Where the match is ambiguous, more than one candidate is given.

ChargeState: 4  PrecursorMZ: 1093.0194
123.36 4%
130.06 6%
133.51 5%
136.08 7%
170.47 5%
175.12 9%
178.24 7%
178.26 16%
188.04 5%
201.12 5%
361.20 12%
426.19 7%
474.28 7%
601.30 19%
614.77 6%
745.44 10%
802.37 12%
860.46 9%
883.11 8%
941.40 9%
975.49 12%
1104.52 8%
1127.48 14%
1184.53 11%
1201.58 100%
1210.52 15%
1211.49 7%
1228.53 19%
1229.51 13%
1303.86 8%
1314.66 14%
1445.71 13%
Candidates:
1) ETVHESNSGWTPVYVTDNLATMSIQYMLPEDDSAIIWR (90%)
Modifications: none
Formula: C193H290N48O64S2
Precursor mass error: +3.0 ppm
Order not fixed by the main ion series: E1-G9, P12-Y26, S33-I35
Matched peaks:
ion	m/z
y1	175.12
y2	361.20
y3	474.28
y6	745.44
y7	860.46
y8	975.49
y9	1104.52
y10	1201.58
y10++	601.30
y11	1314.66
y12	1445.71
b9	941.40
b10	1127.48
b11	1228.53
b11++	614.77
b11-H2O	1210.52
b11-NH3	1211.49
internal TV	201.12
imm. Y	136.08

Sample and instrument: Sample conditions: organism: Saccharomyces cerevisiae. Proteins were subjected to digestion with trypsin. Which fragmentation method? HCD.